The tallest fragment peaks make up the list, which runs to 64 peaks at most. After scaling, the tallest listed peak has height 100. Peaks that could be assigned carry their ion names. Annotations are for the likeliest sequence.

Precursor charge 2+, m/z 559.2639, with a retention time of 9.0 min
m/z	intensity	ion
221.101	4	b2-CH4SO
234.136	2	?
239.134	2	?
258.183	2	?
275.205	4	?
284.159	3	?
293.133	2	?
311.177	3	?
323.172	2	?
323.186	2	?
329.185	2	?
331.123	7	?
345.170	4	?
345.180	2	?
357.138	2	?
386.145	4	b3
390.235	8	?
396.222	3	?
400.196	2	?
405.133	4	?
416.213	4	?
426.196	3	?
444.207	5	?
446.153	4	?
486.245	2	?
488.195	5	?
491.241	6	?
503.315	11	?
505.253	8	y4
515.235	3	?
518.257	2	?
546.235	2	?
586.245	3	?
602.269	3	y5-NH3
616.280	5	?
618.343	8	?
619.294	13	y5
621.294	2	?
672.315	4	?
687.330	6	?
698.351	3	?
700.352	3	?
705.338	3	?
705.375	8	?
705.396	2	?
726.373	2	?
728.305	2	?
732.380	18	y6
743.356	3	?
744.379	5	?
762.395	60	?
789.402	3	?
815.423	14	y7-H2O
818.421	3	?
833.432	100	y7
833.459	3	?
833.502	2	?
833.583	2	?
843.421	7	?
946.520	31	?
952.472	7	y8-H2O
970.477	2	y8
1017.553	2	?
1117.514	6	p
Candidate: M[+15.9949]HTLNC[+57.0215]LGR
Probability: 0.99
Modifications: oxidation on M1 and carbamidomethylation on C6
Molecular formula: C44H76N16O14S2
Calculated monoisotopic mass: 1116.5168 Da
Error: -3.2 ppm
Likely also present: TALAGSDIDKK (2+, m/z 559.80): 275.205 is y2; 390.235 is y3; 503.315 is y4; 618.343 is y5; 705.375 is y6; 762.395 is y7; 946.520 is y9; 1017.553 is y10

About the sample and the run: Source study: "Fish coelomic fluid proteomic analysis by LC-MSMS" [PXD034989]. Digested with trypsin. The data come from timsTOF Pro.